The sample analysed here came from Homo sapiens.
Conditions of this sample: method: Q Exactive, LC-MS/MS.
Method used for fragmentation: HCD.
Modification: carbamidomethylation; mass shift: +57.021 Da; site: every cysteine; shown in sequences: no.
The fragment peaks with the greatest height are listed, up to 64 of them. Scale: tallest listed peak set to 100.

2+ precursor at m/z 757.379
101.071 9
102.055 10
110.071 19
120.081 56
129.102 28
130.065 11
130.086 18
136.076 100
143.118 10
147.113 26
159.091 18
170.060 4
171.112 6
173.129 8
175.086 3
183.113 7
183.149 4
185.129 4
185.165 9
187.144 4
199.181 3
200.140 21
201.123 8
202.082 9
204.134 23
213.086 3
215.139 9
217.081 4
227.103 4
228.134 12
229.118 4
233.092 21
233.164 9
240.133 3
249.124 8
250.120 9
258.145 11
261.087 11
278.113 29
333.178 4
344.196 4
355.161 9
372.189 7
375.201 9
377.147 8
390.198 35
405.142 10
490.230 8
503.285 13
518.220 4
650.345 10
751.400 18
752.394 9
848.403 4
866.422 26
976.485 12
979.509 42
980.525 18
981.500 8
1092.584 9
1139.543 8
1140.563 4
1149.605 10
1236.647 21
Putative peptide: YNSGLLDTFIGEGK - 0.99
Share of listed intensity explained: 68%; Bond coverage: 12 of 13; Source protein: UTP--glucose-1-phosphate uridylyltransferase (UGP2, Q16851); Precursor neutral mass: 1512.743 Da; Residues whose order the peaks leave open: Y1-N2
Peak identities: y1 = 147.113; y2 = 204.134; y3 = 333.178; y4 = 390.198; y5 = 503.285; y6 = 650.345; y7 = 751.400; y8 = 866.422; y9 = 979.509; y10 = 1092.584; y11 = 1149.605; y12 = 1236.647; b2 = 278.113; y1-H2O = 129.102; y1-NH3 = 130.086; y4-H2O = 372.189; y8-H2O = 848.403; b2-NH3 = 261.087; b4-NH3 = 405.142; b5-NH3 = 518.220; a2 = 250.120; internal-GL-CO = 143.118; internal-GL = 171.112; internal-LD-CO = 201.123; internal-NS = 202.082; internal-DT = 217.081; internal-LD = 229.118; internal-SGL-H2O = 240.133; internal-TF = 249.124; internal-SGL = 258.145; imm E = 102.055; imm F = 120.081; imm Y = 136.076